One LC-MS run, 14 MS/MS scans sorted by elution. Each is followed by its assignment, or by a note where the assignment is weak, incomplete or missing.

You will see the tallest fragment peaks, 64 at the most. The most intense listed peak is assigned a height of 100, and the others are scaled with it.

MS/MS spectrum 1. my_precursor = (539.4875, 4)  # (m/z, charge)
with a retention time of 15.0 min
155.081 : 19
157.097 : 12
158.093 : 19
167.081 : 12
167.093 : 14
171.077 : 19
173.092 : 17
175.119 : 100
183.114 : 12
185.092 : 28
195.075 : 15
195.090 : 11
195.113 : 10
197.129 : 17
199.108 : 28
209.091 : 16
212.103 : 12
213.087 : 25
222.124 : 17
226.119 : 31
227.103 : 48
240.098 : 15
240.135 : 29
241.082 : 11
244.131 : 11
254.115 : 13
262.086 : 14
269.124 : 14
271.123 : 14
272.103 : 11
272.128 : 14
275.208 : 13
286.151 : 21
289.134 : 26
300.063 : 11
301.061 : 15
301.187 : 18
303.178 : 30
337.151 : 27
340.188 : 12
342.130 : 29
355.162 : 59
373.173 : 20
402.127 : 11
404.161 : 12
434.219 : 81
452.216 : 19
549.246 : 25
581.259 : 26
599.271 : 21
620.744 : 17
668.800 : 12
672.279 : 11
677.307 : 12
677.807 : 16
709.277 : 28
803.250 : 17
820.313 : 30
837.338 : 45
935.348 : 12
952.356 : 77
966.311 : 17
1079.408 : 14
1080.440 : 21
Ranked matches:
1) EKDPELTTC[+57.0215]KDQC[+57.0215]DMQR isolated at M+1 (99%)
Explained intensity: 60%
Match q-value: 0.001
Peaks accounted for: 158.093 -> y1-NH3 | 175.119 -> y1 | 185.092 -> internal-DP-CO | 213.087 -> internal-DP | 227.103 -> b4-NH3++ | 240.135 -> b2-H2O | 244.131 -> internal-KD | 262.086 -> internal-TC[+57.0215] | 286.151 -> y2-NH3 | 289.134 -> internal-C[+57.0215]K | 303.178 -> y2 | 340.188 -> internal-PEL | 342.130 -> internal-DPE | 355.162 -> b3-H2O | 373.173 -> b3 | 404.161 -> internal-C[+57.0215]KD | 434.219 -> y3 | 452.216 -> b4-H2O | 549.246 -> y4 | 581.259 -> b5-H2O | 599.271 -> b5 | 620.744 -> y9++ | 709.277 -> y5 | 820.313 -> y6-NH3 | 837.338 -> y6 | 935.348 -> y7-NH3 | 952.356 -> y7

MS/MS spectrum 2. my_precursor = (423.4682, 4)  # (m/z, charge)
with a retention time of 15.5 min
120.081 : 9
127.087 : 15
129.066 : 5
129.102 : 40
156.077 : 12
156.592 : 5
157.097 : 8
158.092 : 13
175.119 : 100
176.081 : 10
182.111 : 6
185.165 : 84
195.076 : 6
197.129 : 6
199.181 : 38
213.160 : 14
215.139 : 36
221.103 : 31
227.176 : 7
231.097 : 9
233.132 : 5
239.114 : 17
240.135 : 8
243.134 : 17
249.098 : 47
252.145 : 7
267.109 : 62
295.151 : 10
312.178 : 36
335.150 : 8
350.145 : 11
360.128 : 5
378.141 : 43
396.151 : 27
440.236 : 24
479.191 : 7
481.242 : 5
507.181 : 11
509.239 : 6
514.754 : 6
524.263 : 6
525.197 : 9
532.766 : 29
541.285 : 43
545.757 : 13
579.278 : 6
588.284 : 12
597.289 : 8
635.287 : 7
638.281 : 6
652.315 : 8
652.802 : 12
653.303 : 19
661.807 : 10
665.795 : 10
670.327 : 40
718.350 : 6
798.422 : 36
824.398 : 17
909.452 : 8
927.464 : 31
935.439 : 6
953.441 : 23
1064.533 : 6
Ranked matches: none found

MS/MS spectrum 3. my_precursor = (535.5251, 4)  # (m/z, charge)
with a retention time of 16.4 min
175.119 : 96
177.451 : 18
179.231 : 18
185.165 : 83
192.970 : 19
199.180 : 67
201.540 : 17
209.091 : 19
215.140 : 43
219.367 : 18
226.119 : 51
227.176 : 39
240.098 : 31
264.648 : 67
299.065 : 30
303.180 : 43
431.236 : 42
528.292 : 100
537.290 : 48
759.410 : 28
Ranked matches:
1) ILENQKQSHFADAQPQQR isolated at M+1 (85%)
Explained intensity: 58%
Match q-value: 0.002
Peaks accounted for: 175.119 -> y1 | 199.180 -> a2 | 226.119 -> internal-QP | 227.176 -> b2 | 264.648 -> y4++ | 303.180 -> y2 | 431.236 -> y3 | 528.292 -> y4

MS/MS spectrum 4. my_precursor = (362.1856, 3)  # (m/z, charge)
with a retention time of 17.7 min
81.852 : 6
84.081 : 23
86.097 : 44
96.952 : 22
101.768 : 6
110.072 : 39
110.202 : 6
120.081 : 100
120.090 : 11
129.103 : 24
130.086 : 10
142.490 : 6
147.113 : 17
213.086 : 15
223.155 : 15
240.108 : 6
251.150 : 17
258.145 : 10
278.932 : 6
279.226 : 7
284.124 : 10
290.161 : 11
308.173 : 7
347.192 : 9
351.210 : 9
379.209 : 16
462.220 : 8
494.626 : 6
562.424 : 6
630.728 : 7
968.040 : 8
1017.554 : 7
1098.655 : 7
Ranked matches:
1) HIGAFPDAEK (99%)
Explained intensity: 75%
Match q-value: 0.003
Peaks accounted for: 84.081 -> immonium K-NH3 | 86.097 -> immonium L/I | 110.072 -> immonium H | 120.081 -> immonium F | 129.103 -> y1-H2O | 130.086 -> y1-NH3 | 147.113 -> y1 | 213.086 -> internal-PD | 223.155 -> a2 | 251.150 -> b2 | 258.145 -> y2-H2O | 284.124 -> internal-PDA | 290.161 -> b3-H2O | 308.173 -> b3 | 347.192 -> y3 | 379.209 -> b4 | 462.220 -> y4

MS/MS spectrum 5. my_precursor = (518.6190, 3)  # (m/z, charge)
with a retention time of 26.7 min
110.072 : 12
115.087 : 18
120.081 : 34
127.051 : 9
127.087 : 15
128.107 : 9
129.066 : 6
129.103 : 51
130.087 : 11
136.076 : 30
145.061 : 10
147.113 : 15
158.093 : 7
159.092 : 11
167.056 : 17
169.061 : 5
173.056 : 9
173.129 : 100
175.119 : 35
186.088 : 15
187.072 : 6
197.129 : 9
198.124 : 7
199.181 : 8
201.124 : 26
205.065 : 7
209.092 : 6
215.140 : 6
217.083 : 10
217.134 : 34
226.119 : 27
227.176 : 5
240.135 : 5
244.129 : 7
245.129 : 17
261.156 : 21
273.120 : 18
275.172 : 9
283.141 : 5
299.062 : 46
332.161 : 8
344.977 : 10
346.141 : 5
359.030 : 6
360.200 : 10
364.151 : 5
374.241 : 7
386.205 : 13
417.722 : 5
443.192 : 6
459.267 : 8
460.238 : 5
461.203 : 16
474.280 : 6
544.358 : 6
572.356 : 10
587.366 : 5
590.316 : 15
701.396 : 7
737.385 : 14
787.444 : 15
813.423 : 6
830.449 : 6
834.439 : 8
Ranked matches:
1) LSGQIPQGGELQK[+43.0058]R (40%)
Peaks accounted for: 158.093 -> y1-NH3 | 173.129 -> a2 | 175.119 -> y1 | 201.124 -> b2 | 240.135 -> b3-H2O | 273.120 -> internal-SGQ | 283.141 -> internal-PQG | 386.205 -> b4 | 474.280 -> y3 | 587.366 -> y4 | 813.423 -> y7-NH3 | 830.449 -> y7

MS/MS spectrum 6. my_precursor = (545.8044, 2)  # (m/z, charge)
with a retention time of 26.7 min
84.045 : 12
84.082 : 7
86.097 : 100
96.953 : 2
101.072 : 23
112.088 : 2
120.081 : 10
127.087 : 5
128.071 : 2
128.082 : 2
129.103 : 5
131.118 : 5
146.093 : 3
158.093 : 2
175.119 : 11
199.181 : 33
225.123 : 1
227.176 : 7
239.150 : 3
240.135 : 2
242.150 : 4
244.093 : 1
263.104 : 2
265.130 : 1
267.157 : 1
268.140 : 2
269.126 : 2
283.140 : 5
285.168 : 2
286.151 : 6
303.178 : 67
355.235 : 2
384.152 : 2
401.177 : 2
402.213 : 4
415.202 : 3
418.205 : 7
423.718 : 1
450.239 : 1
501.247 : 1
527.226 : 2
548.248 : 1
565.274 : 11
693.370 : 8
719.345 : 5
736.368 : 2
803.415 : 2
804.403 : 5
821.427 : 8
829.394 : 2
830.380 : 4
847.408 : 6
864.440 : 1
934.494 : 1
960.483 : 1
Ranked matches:
1) LIQLGFDQR isolated at M+1 (90%)
Explained intensity: 75%
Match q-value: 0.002
Peaks accounted for: 84.045 -> immonium Q-NH3 | 86.097 -> immonium L/I | 101.072 -> immonium Q | 112.088 -> immonium R-NH3 | 120.081 -> immonium F | 158.093 -> y1-NH3 | 175.119 -> y1 | 199.181 -> a2 | 227.176 -> b2 | 242.150 -> internal-IQ | 244.093 -> internal-DQ | 263.104 -> internal-FD | 283.140 -> y4++ | 285.168 -> y2-H2O | 286.151 -> y2-NH3 | 303.178 -> y2 | 355.235 -> b3 | 401.177 -> y3-NH3 | 418.205 -> y3 | 548.248 -> y4-NH3 | 565.274 -> y4

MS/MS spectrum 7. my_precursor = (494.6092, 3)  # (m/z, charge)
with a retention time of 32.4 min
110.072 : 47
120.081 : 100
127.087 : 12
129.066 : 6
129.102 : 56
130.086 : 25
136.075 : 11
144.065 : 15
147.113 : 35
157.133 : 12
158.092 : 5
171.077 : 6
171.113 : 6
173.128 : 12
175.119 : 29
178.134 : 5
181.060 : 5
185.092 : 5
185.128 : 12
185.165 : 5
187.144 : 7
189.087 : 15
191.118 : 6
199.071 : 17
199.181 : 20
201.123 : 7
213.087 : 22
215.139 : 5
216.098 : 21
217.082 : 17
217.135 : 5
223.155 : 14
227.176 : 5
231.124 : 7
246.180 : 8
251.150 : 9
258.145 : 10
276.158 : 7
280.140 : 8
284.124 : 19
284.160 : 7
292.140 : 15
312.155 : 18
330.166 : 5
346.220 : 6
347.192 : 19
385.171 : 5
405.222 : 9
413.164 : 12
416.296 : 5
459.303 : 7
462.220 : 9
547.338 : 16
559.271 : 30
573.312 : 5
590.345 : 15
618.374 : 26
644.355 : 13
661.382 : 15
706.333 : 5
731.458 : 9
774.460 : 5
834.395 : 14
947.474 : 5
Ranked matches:
1) LLK[+43.0058]HIGAFPDAEK (85%)
Explained intensity: 47%
Peaks accounted for: 110.072 -> immonium H | 120.081 -> immonium F | 129.102 -> y1-H2O | 130.086 -> y1-NH3 | 147.113 -> y1 | 199.181 -> a2 | 227.176 -> b2 | 258.145 -> y2-H2O | 276.158 -> y2 | 280.140 -> y5++ | 284.124 -> internal-PDA | 330.166 -> y3-NH3 | 347.192 -> y3 | 413.164 -> internal-PDAE | 462.220 -> y4 | 559.271 -> y5 | 706.333 -> y6 | 834.395 -> y8 | 947.474 -> y9

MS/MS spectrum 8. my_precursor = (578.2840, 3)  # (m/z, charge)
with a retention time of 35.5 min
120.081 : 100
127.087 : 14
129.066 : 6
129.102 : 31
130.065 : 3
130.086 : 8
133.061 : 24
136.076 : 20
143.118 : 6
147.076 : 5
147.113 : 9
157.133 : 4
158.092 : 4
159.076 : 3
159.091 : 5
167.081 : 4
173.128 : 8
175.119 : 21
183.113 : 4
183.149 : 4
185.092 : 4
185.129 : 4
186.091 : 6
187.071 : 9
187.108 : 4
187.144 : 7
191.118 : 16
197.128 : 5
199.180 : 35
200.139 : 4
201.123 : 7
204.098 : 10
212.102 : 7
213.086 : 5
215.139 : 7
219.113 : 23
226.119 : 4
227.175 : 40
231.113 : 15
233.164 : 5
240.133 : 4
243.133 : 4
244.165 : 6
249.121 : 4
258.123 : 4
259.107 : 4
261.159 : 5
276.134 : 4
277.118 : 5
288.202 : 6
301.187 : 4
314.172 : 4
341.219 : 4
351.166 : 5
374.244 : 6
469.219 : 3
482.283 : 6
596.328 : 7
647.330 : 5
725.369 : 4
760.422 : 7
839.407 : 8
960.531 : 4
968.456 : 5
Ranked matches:
1) QFQTLFENENGHIR (98%)
Explained intensity: 28%
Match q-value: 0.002
Peaks accounted for: 120.081 -> immonium F | 158.092 -> y1-NH3 | 175.119 -> y1 | 258.123 -> b2-H2O | 259.107 -> b2-NH3 | 276.134 -> b2 | 288.202 -> y2 | 482.283 -> y4 | 596.328 -> y5 | 725.369 -> y6 | 839.407 -> y7 | 968.456 -> y8

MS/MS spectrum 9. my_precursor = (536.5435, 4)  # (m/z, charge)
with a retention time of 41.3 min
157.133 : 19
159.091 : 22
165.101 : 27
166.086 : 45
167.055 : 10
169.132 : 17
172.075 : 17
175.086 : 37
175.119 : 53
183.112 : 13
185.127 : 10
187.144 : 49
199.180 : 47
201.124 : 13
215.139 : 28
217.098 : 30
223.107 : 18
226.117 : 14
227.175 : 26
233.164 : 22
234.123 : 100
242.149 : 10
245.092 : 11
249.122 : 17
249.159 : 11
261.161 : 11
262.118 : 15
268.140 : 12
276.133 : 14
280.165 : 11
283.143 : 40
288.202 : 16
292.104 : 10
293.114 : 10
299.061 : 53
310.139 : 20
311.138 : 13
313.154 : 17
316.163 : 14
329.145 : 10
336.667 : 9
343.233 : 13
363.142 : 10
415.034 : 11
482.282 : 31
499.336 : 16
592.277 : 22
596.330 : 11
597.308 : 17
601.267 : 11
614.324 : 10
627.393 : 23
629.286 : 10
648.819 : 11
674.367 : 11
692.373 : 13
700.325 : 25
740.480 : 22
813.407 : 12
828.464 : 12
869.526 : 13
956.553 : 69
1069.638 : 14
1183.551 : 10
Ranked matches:
1) NFLAGDKDNVISQ[+0.9840]IQRPVK (90%)
Explained intensity: 24%
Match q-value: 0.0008
Peaks accounted for: 234.123 -> a2 | 242.149 -> internal-LAG | 245.092 -> b2-NH3 | 262.118 -> b2 | 329.145 -> internal-DNV | 343.233 -> y3 | 499.336 -> y4 | 601.267 -> b6-NH3 | 627.393 -> y5 | 740.480 -> y6 | 869.526 -> y7 | 956.553 -> y8 | 1069.638 -> y9

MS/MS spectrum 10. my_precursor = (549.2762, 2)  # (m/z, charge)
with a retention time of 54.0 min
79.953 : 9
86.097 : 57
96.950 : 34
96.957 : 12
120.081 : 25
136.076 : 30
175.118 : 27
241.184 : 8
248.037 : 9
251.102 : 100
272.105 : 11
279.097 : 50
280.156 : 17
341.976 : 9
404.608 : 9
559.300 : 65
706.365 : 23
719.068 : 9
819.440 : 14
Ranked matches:
1) DYLFPC[+71.0371]LR (65%)
2) DYIFPC[+71.0371]LR (5%)
The sequence fits with Ile and with Leu.
Peaks accounted for (best match): 86.097 -> immonium L/I | 120.081 -> immonium F | 136.076 -> immonium Y | 175.118 -> y1 | 251.102 -> a2 | 272.105 -> internal-PC[+71.0371] | 279.097 -> b2 | 280.156 -> y4++ | 559.300 -> y4 | 706.365 -> y5 | 819.440 -> y6

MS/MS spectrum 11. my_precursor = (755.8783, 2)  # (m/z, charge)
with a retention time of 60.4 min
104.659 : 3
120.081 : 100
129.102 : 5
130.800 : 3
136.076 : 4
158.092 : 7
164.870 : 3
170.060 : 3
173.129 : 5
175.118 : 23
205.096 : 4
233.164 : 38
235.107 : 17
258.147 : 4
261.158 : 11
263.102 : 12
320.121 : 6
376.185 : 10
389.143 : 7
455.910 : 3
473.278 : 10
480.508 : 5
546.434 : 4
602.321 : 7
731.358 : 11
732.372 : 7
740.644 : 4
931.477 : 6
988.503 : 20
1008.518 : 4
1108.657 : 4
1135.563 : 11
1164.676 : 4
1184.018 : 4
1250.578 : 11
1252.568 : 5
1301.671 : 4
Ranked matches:
1) FLDFGSSAPSVAANK (65%)
2) IFDFDELGVTAGAR (5%)
Another sequence also explains some of the peaks.
Peaks accounted for (best match): 120.081 -> immonium F | 129.102 -> y1-H2O | 205.096 -> internal-FG | 233.164 -> a2 | 235.107 -> internal-DF-CO | 261.158 -> b2 | 263.102 -> internal-DF | 320.121 -> internal-DFG | 376.185 -> b3 | 931.477 -> y10 | 988.503 -> y11 | 1135.563 -> y12 | 1250.578 -> y13

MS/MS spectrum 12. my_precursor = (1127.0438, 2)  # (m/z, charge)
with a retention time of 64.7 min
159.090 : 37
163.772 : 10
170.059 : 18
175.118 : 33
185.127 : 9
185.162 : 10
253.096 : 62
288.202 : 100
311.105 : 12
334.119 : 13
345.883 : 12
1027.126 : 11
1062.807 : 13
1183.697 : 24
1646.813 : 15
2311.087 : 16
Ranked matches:
1) WM[+15.9949]YNDQDTPVIAVSLTDIR (50%)
2) W[+15.9949]MYNDQDTPVIAVSLTDIR (10%)
Localization is not certain.
Peaks accounted for (best match): 159.090 -> immonium W | 175.118 -> y1 | 185.127 -> internal-IA | 288.202 -> y2 | 311.105 -> internal-M[+15.9949]Y | 334.119 -> b2 | 1183.697 -> y11

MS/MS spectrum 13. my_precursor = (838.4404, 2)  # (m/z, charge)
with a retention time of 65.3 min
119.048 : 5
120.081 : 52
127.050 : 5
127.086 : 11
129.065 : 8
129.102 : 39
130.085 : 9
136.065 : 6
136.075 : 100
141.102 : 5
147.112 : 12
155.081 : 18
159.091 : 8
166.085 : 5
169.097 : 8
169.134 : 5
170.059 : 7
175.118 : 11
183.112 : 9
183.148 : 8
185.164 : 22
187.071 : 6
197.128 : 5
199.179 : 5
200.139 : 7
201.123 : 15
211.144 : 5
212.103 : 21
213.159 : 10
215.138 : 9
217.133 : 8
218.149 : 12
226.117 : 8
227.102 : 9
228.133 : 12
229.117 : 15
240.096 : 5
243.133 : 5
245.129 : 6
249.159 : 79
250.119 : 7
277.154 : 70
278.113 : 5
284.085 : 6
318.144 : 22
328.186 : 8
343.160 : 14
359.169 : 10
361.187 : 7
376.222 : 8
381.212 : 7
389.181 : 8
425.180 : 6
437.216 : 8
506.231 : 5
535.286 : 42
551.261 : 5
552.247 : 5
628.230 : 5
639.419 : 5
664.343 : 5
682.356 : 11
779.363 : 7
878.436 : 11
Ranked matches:
1) YLIVDINYFPGYAK (50%)
2) YLVIDINYFPGYAK (30%)
Another sequence also explains some of the peaks.
Peaks accounted for (best match): 120.081 -> immonium F | 127.086 -> internal-PG-CO | 129.102 -> y1-H2O | 130.085 -> y1-NH3 | 136.075 -> immonium Y | 147.112 -> y1 | 155.081 -> internal-PG | 185.164 -> internal-IV-CO | 200.139 -> y2-H2O | 201.123 -> y2-NH3 | 213.159 -> internal-IV | 217.133 -> internal-FP-CO | 218.149 -> y2 | 228.133 -> internal-IN | 229.117 -> internal-DI | 245.129 -> internal-FP | 249.159 -> a2 | 250.119 -> internal-NY-CO | 277.154 -> b2 | 278.113 -> internal-NY | 318.144 -> internal-PGY | 328.186 -> internal-IVD | 343.160 -> internal-DIN | 381.212 -> y3 | 389.181 -> internal-PGYA | 425.180 -> internal-NYF | 535.286 -> y5 | 682.356 -> y6

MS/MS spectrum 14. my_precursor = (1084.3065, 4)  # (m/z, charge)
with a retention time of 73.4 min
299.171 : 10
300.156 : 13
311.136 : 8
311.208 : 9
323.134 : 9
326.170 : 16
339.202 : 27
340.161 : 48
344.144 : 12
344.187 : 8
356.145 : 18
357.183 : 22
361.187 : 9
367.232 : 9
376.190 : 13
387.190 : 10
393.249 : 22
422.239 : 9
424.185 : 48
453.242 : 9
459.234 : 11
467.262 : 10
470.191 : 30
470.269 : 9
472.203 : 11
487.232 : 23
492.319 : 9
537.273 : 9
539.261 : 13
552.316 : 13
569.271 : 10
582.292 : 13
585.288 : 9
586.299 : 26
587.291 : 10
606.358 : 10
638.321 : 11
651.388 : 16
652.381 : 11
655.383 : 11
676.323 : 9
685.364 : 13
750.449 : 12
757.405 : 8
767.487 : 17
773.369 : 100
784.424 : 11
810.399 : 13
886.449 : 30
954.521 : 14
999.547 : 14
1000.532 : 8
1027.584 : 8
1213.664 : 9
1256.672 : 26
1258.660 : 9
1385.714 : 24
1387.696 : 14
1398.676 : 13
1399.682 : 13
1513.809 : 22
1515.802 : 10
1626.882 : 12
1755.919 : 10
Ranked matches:
1) FFEITPEENPQLQDLDIFVNSVEIKEGSLLLPHYNSR isolated at M+3 (85%)
Explained intensity: 53%
Peaks accounted for: 339.202 -> internal-PQL | 340.161 -> internal-NPQ | 344.144 -> internal-DLD | 356.145 -> internal-PEE | 361.187 -> internal-FVN | 376.190 -> y3 | 387.190 -> y6++ | 424.185 -> b3 | 453.242 -> internal-NPQL | 467.262 -> internal-PQLQ | 470.191 -> internal-PEEN | 472.203 -> internal-QDLD | 537.273 -> b4 | 539.261 -> y4 | 638.321 -> b5 | 676.323 -> y5 | 757.405 -> y13++ | 773.369 -> y6 | 886.449 -> y7 | 999.547 -> y8 | 1000.532 -> y26+++ | 1256.672 -> y11 | 1385.714 -> y12 | 1513.809 -> y13 | 1626.882 -> y14 | 1755.919 -> y15

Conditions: Enzymatic digestion was performed using trypsin. Fragmentation used: HCD.